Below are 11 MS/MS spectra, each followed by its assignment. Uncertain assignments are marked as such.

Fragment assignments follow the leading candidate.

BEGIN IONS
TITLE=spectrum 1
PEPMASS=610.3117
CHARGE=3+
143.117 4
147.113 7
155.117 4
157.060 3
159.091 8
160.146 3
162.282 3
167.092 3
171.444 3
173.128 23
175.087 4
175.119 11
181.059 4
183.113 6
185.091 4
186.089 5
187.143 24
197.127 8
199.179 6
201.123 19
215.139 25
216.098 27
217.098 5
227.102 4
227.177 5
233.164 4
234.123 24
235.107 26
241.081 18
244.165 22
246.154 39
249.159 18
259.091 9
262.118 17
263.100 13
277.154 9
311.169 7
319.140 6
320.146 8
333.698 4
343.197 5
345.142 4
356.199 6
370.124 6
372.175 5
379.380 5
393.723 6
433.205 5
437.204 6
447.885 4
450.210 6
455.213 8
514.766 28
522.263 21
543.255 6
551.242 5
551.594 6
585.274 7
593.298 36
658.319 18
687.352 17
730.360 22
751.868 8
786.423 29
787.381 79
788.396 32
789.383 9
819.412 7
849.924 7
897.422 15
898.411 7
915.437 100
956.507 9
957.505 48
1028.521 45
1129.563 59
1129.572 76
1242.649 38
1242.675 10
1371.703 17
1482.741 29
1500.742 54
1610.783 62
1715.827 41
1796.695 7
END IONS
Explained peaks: y1 at 175.119 | y2 at 246.154 | y4 at 522.263 | y5 at 593.298 | y6 at 730.360 | y7 at 787.381 | y8 at 915.437 | y9 at 1028.521 | y9²⁺ at 514.766 | y10 at 1129.572 | y11 at 1242.649 | y12 at 1371.703 | y13 at 1500.742 | y15 at 1715.827 | b2 at 201.123 | y8-H2O at 897.422 | y8-NH3 at 898.411 | y13-H2O at 1482.741 | y14-H2O at 1610.783 | b2-H2O at 183.113 | b3-H2O at 311.169 | a2 at 173.128 | int. IT-CO at 187.143 | int. IT-H2O at 197.127 | int. IT at 215.139 | int. SQ at 216.098 | int. EE-H2O at 241.081 | int. EE at 259.091 | int. TLQ at 343.197 | int. EEI at 372.175 | int. SQ iso1 at 217.098
Interpretation: LSQEEITLQGHAFEAR - high, 99%

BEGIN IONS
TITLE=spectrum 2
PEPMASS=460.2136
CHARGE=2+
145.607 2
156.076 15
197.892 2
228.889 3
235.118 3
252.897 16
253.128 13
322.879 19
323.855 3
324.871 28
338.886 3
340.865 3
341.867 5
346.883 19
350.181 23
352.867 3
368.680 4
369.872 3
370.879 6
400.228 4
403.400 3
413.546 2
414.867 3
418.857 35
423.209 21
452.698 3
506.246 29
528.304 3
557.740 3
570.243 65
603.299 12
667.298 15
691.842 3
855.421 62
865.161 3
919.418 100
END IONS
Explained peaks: y1 at 156.076 | y2 at 253.128 | y3 at 350.181 | b3 at 423.209 | b4 at 570.243 | b5 at 667.298 | y2-H2O at 235.118 | b4-CH4SO at 506.246 | b5-CH4SO at 603.299 | prec at 919.418
Interpretation: RHEM[Oxidation]PPH - fairly high, 95%

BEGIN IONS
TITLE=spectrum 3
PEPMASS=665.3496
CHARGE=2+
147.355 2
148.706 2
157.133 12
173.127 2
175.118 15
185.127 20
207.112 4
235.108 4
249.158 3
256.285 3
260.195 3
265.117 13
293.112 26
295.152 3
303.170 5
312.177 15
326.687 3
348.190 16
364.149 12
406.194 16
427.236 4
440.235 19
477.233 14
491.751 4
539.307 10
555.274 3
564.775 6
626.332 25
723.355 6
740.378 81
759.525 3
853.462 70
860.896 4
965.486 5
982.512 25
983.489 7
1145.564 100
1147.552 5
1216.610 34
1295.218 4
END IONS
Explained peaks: y1 at 175.118 | y2 at 312.177 | y3 at 440.235 | y4 at 539.307 | y5 at 626.332 | y6 at 740.378 | y7 at 853.462 | y7²⁺ at 427.236 | y8 at 982.512 | y8²⁺ at 491.751 | y9 at 1145.564 | y10 at 1216.610 | b2 at 185.127 | b3 at 348.190 | b4 at 477.233 | y2-NH3 at 295.152 | y6-NH3 at 723.355 | y8-NH3 at 965.486 | y9-NH3²⁺ at 564.775 | a2 at 157.133 | int. AY-CO at 207.112 | int. AY at 235.108 | int. YE-CO at 265.117 | int. YE at 293.112 | int. AYE at 364.149 | int. YEL at 406.194
Interpretation: IAYELNSVQHR - high, 99%

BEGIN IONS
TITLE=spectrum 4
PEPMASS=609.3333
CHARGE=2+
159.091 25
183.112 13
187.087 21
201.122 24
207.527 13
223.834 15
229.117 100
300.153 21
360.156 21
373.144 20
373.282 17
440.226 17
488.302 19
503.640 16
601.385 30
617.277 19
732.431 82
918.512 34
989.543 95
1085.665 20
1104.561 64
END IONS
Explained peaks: y3 at 373.282 | y4 at 488.302 | y5 at 601.385 | y6 at 732.431 | y7 at 918.512 | y8 at 989.543 | y9 at 1104.561 | b2 at 229.117 | b3 at 300.153 | b5 at 617.277 | a2 at 201.122 | int. MLD at 360.156 | W immonium at 159.091
Interpretation: IDAWMLDILK - high, 99%

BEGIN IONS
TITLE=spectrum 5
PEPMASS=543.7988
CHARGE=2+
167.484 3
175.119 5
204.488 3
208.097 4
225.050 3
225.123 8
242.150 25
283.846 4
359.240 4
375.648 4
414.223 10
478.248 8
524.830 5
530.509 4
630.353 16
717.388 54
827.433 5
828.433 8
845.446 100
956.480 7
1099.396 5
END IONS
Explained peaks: y1 at 175.119 | y6 at 717.388 | y7 at 845.446 | b2 at 242.150 | y7-H2O at 827.433 | y7-NH3 at 828.433 | y7-H2O²⁺ at 414.223 | b2-NH3 at 225.123
Interpretation: QLQQALTER - low, 60%; else LQQQALTER - very low, 5%
The order of two neighbouring residues is in doubt.

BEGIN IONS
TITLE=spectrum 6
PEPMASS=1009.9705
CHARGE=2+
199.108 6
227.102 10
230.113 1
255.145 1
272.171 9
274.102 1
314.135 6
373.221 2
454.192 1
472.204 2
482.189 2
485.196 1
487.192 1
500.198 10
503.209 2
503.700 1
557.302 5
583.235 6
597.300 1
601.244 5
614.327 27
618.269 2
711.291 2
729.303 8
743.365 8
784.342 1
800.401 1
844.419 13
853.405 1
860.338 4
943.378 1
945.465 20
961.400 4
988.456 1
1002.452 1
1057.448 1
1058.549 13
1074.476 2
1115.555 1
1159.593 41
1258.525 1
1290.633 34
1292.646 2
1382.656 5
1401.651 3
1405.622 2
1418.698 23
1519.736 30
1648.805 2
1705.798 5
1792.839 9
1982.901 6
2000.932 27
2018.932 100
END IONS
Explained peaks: y2 at 272.171 | y3 at 373.221 | y5 at 557.302 | y6 at 614.327 | y7 at 743.365 | y8 at 844.419 | y9 at 945.465 | y10 at 1058.549 | y11 at 1159.593 | y12 at 1290.633 | y13 at 1418.698 | y14 at 1519.736 | y15 at 1648.805 | y16 at 1705.798 | y16²⁺ at 853.405 | y17 at 1792.839 | b2 at 227.102 | b3 at 314.135 | b5 at 500.198 | b6 at 601.244 | b7 at 729.303 | b8 at 860.338 | b9 at 961.400 | b10 at 1074.476 | b13 at 1405.622 | y2-NH3 at 255.145 | y6-NH3 at 597.300 | y13-NH3 at 1401.651 | b5-H2O at 482.189 | b6-H2O at 583.235 | b7-H2O at 711.291 | b9-H2O at 943.378 | b10-NH3 at 1057.448 | a2 at 199.108 | a5 at 472.204 | prec at 2018.932 | int. TQ at 230.113 | int. ESG at 274.102
Interpretation: PESGETQMTLTTEGPSTPR - high, 99%

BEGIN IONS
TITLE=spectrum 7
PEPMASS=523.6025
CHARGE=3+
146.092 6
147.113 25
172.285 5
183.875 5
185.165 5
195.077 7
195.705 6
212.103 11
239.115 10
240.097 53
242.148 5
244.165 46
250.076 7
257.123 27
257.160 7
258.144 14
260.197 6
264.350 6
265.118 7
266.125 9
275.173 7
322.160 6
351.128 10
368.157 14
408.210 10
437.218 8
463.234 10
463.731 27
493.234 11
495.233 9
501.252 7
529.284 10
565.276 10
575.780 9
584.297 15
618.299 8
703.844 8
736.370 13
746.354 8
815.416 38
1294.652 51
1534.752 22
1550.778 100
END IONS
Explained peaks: y1 at 147.113 | y2 at 275.173 | y6 at 815.416 | y6²⁺ at 408.210 | b2 at 257.123 | b10 at 1294.652 | y2-H2O at 257.160 | y2-NH3 at 258.144 | y7-NH3²⁺ at 463.731 | y9-NH3²⁺ at 584.297 | b2-H2O at 239.115 | b2-NH3 at 240.097 | b3-NH3 at 368.157 | b4-H2O at 495.233 | b6-H2O at 736.370 | b7-H2O²⁺ at 437.218 | b8-H2O²⁺ at 501.252 | b9-H2O²⁺ at 565.276 | int. QL at 242.148 | int. QH at 266.125
Interpretation: QQQQLQHQQFQK - fairly high, 85%

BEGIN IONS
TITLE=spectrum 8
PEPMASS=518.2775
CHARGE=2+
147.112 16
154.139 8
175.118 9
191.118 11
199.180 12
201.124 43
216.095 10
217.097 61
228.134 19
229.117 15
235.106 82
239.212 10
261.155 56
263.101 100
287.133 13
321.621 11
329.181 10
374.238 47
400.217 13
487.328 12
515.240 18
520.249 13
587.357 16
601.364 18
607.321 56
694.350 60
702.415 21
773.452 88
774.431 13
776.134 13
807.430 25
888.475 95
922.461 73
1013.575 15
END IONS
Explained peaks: y1 at 147.112 | y2 at 261.155 | y3 at 374.238 | y4 at 487.328 | y5 at 601.364 | y6 at 702.415 | y7 at 773.452 | y8 at 888.475 | b2 at 263.101 | a2 at 235.106 | int. TN at 216.095 | int. NI at 228.134 | int. ATN at 287.133 | int. TNI at 329.181 | int. ATNI at 400.217
Interpretation: FDATNILNK - high, 99%

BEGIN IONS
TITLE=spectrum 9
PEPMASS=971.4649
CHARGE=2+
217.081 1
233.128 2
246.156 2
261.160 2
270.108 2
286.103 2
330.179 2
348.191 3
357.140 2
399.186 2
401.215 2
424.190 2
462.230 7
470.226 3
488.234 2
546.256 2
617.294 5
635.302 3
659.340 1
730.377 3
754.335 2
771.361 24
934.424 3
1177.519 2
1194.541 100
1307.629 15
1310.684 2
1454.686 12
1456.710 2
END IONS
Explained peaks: y2 at 246.156 | y4 at 462.230 | y7 at 771.361 | y8 at 934.424 | y10 at 1194.541 | y11 at 1307.629 | y12 at 1454.686 | b5 at 488.234 | b6 at 635.302 | y7-NH3 at 754.335 | y10-NH3 at 1177.519 | b3-H2O at 270.108 | b4-H2O at 357.140 | b5-H2O at 470.226 | b6-H2O at 617.294 | b7-H2O at 730.377 | int. SE at 217.081 | int. LF at 261.160 | int. SLF-H2O at 330.179 | int. SLF at 348.191
Interpretation: ASESLFLPYYPPDSEAR - fairly high, 90%

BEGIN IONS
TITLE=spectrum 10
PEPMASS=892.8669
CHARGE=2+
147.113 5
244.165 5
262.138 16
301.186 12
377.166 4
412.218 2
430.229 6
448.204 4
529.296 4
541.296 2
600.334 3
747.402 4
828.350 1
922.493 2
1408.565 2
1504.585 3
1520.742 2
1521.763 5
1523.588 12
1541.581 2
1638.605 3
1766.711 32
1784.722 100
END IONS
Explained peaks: y1 at 147.113 | y2 at 244.165 | y3 at 301.186 | y4 at 430.229 | y5 at 529.296 | y6 at 600.334 | y7 at 747.402 | b15 at 1541.581 | y4-H2O at 412.218 | prec at 1784.722
Interpretation: [Formyl]-CCAADDKEACFAVEGPK - very low, 35%

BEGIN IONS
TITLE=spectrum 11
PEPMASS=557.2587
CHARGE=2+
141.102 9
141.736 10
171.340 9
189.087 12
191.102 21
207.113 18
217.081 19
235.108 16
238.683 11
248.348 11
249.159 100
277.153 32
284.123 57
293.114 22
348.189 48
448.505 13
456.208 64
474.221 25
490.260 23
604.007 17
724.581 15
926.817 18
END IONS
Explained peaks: y2 at 191.102 | y5 at 474.221 | b2 at 277.153 | b3 at 348.189 | y5-H2O at 456.208 | a2 at 249.159 | int. DT-CO at 189.087 | int. YA-CO at 207.113 | int. DT at 217.081 | int. YA at 235.108 | int. PAD at 284.123 | int. YE at 293.114
Interpretation: LYAYEPADTA - medium, 75%

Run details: Species of origin: Homo sapiens. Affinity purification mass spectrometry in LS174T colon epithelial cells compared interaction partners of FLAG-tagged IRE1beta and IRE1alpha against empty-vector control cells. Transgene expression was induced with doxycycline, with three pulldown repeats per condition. Cleaved with trypsin. The data come from Q Exactive. Where isotope peaks gave a fragment's charge, it was converted to its singly charged m/z.